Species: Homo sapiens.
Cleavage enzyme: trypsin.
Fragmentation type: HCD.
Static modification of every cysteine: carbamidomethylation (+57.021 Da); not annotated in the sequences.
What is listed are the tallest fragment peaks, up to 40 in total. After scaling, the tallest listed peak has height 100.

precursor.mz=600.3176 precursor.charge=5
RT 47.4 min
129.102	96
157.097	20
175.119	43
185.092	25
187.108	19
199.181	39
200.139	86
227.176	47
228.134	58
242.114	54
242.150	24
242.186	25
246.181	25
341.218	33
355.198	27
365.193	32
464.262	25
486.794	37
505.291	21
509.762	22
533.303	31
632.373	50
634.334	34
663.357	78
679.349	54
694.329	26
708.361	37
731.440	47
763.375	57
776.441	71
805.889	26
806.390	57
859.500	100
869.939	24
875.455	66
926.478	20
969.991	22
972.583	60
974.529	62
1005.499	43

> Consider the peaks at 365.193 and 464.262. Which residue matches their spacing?
A residue mass of 99.068, that of valine (V), matches the observed gap of 99.069.

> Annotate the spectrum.
- y1, 175.119
- y4, 505.291
- y5, 634.334
- y6, 763.375
- y8, 1005.499
- y14 2+, 805.889
- y15 2+, 869.939
- y16 2+, 926.478
- y17 2+, 969.991
- y18 3+, 679.349
- y19 3+, 708.361
- b2, 228.134
- b3, 365.193
- b4, 464.262
- b7, 663.357
- b8, 776.441
- a2, 200.139
- internal SP-CO, 157.097
- internal SP, 185.092
- internal VS, 187.108
- internal VAA, 242.150
- internal LK, 242.186
- internal AGLV, 341.218

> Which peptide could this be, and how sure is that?
LNHVAAGLVSPSLKSDTSSKEIEEAMKR [secure, 99%]

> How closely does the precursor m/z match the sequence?
Calculated m/z 600.3193 implies an error of -2.8 ppm.

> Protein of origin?
Serine/arginine-rich splicing factor 11 (SRSF11, Q05519), residues 198 to 225.

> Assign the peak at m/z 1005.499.
Peak at m/z 1005.499, assigned y8: the last 8 residues (EIEEAMKR), charge 1+.